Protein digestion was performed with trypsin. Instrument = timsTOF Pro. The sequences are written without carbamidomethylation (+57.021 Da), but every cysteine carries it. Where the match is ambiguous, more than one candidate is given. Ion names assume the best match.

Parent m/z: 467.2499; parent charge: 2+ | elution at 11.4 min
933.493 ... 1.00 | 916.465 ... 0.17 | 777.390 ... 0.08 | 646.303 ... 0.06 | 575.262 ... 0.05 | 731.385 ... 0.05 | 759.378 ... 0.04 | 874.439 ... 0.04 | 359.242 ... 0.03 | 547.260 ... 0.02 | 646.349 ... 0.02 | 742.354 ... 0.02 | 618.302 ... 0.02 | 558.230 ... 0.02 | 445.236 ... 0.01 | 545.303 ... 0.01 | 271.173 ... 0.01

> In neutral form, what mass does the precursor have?
Evaluating 2 × (m/z − 1.00728) gives 932.485 Da.

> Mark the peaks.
{"y3 +ALR": 359.242, "y5 +GE": 545.303, "y6 +T": 646.349, "y7 +M": 777.390, "b5": 575.262, "b6 +A": 646.303, "b7 +L": 759.378, "y2-NH3": 271.173, "b5-NH3": 558.230, "b7-NH3": 742.354, "a6": 618.302, "a7": 731.385, "prec": 933.493}

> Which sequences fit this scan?
RMTGEALR (prob. 99%)